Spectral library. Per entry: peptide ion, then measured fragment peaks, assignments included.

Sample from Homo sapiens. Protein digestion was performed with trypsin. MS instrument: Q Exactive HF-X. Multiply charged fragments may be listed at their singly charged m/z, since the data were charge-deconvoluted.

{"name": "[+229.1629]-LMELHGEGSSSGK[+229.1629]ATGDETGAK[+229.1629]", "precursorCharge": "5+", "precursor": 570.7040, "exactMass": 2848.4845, "m_z": [102.0552, 103.5966, 110.0715, 120.0812, 133.0863, 141.1027, 169.0976, 173.1501, 175.1193, 214.4744, 214.4834, 230.1708, 298.1401, 330.2713, 340.2102, 357.9153, 362.4510, 374.2182, 376.2767, 377.4509, 418.6933, 420.4281, 447.3141, 455.7555, 456.0617, 470.2266, 492.2476, 501.7920, 504.3355, 538.7968, 539.3189, 549.2899, 583.2961, 585.3162, 588.7939, 591.3210, 603.3394, 605.3834, 609.0870, 615.6650, 643.0142, 655.6534, 688.4296, 706.3661, 716.4235, 853.4832, 1039.5472, 1085.7820, 1206.2642, 1245.0781, 1553.9279, 1587.0559, 1693.0360, 1711.0549, 2034.0416, 2295.6729, 2717.7219], "h": [0.08, 0.05, 0.82, 0.16, 0.18, 0.11, 0.16, 0.07, 0.19, 0.18, 0.90, 0.74, 0.23, 0.06, 0.05, 0.06, 0.06, 0.06, 0.69, 0.06, 0.05, 0.06, 0.26, 0.19, 0.05, 0.11, 0.06, 0.05, 0.70, 0.25, 0.08, 0.07, 0.07, 0.12, 0.06, 0.12, 0.08, 0.06, 0.11, 0.11, 0.06, 0.07, 0.09, 0.07, 0.39, 0.26, 0.14, 0.07, 0.06, 0.07, 0.46, 0.08, 0.31, 1.00, 0.07, 0.07, 0.07], "annotation": ["E immonium", "", "H immonium", "", "", "", "", "", "", "", "", "tag ion", "", "", "", "", "", "", "y1", "", "", "", "y2", "b6++", "", "", "", "", "y3", "", "", "", "b9-H2O++", "y14+++", "", "b13+++", "b3", "y4", "", "", "", "", "a4", "", "b4", "b5", "b7", "", "", "", "", "", "", "", "", "", ""]}
Conf.: confident

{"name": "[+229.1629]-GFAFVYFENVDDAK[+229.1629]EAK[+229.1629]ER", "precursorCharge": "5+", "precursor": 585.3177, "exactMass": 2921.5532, "m_z": [102.0551, 103.0544, 110.0715, 112.0871, 119.0494, 120.0811, 136.0761, 159.0921, 173.1501, 175.1194, 183.1497, 186.1242, 193.1089, 226.0829, 230.1709, 233.1290, 235.1195, 235.1448, 244.0934, 248.1813, 249.1241, 277.1190, 283.1450, 287.1948, 311.1399, 313.2445, 316.6848, 365.2110, 376.2766, 386.2612, 391.1620, 435.2643, 450.2556, 473.2925, 475.3452, 477.3033, 503.2675, 505.2982, 562.3408, 563.3415, 588.4296, 600.3931, 617.3544, 624.3730, 632.3624, 650.3729, 652.3674, 676.3840, 716.3784, 723.4422, 732.4583, 734.4080, 751.4368, 751.9179, 763.4208, 811.5242, 825.5062, 834.4581, 882.4955, 910.4897, 914.4992, 924.5769, 1029.5654, 1056.5566, 1132.6722, 1169.2408, 1169.7054, 1231.6958, 1272.7725, 1274.8126, 1289.7975, 1299.7660, 1387.7972, 1404.8248, 1406.8550, 1464.8029, 1519.8512, 1543.9143, 1577.8472, 1618.9215, 1628.9060, 1688.8757, 1704.8824, 1707.8909, 1715.9418, 1732.9647, 1835.9387, 1843.9926, 1850.9470, 1852.9546, 1862.0074, 1973.0488, 1991.0521, 2009.0760, 2016.0197, 2127.2527, 2154.1155, 2172.1401, 2180.3469, 2182.3503], "h": [0.03, 0.03, 0.07, 0.02, 0.04, 1.00, 0.78, 0.15, 0.03, 0.13, 0.03, 0.03, 0.02, 0.02, 0.27, 0.03, 0.03, 0.04, 0.02, 0.02, 0.08, 0.06, 0.19, 0.06, 0.05, 0.02, 0.03, 0.02, 0.16, 0.02, 0.02, 0.03, 0.02, 0.02, 0.07, 0.09, 0.02, 0.50, 0.03, 0.06, 0.02, 0.04, 0.03, 0.15, 0.09, 0.11, 0.64, 0.02, 0.02, 0.05, 0.07, 0.02, 0.27, 0.02, 0.08, 0.06, 0.06, 0.08, 0.06, 0.15, 0.06, 0.02, 0.04, 0.04, 0.07, 0.05, 0.09, 0.05, 0.02, 0.05, 0.39, 0.15, 0.03, 0.30, 0.06, 0.03, 0.20, 0.03, 0.03, 0.12, 0.03, 0.03, 0.04, 0.03, 0.07, 0.31, 0.02, 0.19, 0.02, 0.07, 0.34, 0.04, 0.03, 0.42, 0.05, 0.02, 0.04, 0.19, 0.02, 0.03], "annotation": ["E immonium", "", "", "R-NH3 immonium", "", "F immonium", "Y immonium", "", "", "y1", "", "", "", "internal-EN-H2O", "tag ion", "", "", "", "internal-EN", "", "internal-FE-CO", "internal-FE", "internal-YF-CO", "b1", "internal-YF", "", "", "", "", "", "internal-FEN", "", "", "", "", "a3", "", "b3", "", "", "", "", "", "a4", "", "", "b4", "", "", "a5", "y4", "", "b5", "y9-NH3++", "", "", "", "", "", "", "b6", "", "", "", "", "", "", "", "y7-NH3", "", "y7", "", "y8-NH3", "y8", "", "", "y9", "", "", "y10", "", "", "", "", "y11-NH3", "y11", "", "y12-H2O", "", "", "y12", "", "y13-H2O", "y13", "", "", "y14-H2O", "y14", "", ""]}
Conf.: confident